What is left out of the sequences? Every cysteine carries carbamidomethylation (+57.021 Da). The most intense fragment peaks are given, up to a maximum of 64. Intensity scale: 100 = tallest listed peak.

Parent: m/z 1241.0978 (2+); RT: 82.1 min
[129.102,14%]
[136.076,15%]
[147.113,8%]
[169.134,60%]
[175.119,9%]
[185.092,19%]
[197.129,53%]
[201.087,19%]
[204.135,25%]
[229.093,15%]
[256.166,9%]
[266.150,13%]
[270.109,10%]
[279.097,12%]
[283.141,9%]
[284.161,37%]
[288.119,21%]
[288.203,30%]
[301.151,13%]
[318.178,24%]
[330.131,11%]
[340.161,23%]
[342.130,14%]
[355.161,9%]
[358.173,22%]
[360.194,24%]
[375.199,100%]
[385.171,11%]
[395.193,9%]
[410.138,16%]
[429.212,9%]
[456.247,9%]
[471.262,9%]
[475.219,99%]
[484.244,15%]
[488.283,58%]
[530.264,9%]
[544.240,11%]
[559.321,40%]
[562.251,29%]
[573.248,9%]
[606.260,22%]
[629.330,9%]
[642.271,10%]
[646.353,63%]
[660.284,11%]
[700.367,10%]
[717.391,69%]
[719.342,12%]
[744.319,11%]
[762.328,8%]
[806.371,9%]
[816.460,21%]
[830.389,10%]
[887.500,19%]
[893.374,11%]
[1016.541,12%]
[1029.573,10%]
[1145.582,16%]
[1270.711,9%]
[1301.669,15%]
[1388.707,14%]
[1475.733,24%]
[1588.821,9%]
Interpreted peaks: 129.102 -> y1-H2O, 136.076 -> imm Y, 147.113 -> y1, 169.134 -> internal PV-CO, 185.092 -> internal SP, 197.129 -> internal PV, 201.087 -> b2, 204.135 -> y2, 229.093 -> internal GNG, 266.150 -> internal SPV-H2O, 270.109 -> b3-H2O, 279.097 -> internal YD, 284.161 -> internal SPV, 288.119 -> b3, 301.151 -> y3-NH3, 318.178 -> y3, 330.131 -> internal EEA, 358.173 -> y4-NH3, 360.194 -> internal PVY, 375.199 -> y4, 385.171 -> b4, 410.138 -> internal YDM, 456.247 -> a5, 471.262 -> y5-NH3, 475.219 -> internal PVYD, 484.244 -> b5, 488.283 -> y5, 559.321 -> y6, 606.260 -> internal PVYDM, 629.330 -> y7-NH3, 646.353 -> y7, 700.367 -> y8-NH3, 717.391 -> y8, 719.342 -> internal PVYDML, 744.319 -> b7-H2O, 762.328 -> b7, 816.460 -> y9, 887.500 -> y10, 893.374 -> b8, 1016.541 -> y11, 1145.582 -> y12, 1301.669 -> y14, 1388.707 -> y15, 1475.733 -> y16, 1588.821 -> y17
Match: AESPVYDMLSSGVEEAVASAIGNGK
How sure: firm
Mods: none
Theoretical neutral mass: 2480.1741 Da
Matched intensity: 83%
Bond coverage: 21 of 24

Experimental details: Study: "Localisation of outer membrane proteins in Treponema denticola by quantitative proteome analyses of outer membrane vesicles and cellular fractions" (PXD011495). Source organism: Treponema denticola ATCC 35405. Sample details: strain: ATCC 35405. The protease here was trypsin. Recorded with HCD fragmentation (instrument: Q Exactive).